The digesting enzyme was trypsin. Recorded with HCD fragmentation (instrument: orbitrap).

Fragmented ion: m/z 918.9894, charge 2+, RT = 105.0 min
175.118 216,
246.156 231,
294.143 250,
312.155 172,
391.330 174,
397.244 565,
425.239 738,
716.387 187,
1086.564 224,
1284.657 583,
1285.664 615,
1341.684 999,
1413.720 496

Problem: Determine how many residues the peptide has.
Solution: The peptide has 17 residues.

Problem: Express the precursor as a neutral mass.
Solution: 1835.964 Da, obtained as 2 × (m/z − 1.00728).

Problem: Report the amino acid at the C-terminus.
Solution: That is arginine (R).

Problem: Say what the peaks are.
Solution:
- 175.12: y1
- 246.16: y2
- 716.39: y6
- 1086.56: y9
- 1284.66: y11
- 1341.68: y12
- 312.16: b3
- 425.24: b4
- 294.14: b3-H2O
- 397.24: a4
- 1285.66: y11 iso1

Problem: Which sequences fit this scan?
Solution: (-17.03)-QTVIAGPTEQIDELIAR [99%]

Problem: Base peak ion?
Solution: m/z 1341.684 corresponds to y12, i.e. the last 12 residues (GPTEQIDELIAR), charge 1+.

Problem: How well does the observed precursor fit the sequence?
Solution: Calc. m/z 918.9887, error +0.7 ppm.

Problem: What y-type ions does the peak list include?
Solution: y1, y2, y6, y9, y11 and y12.

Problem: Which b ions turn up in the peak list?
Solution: b3 and b4.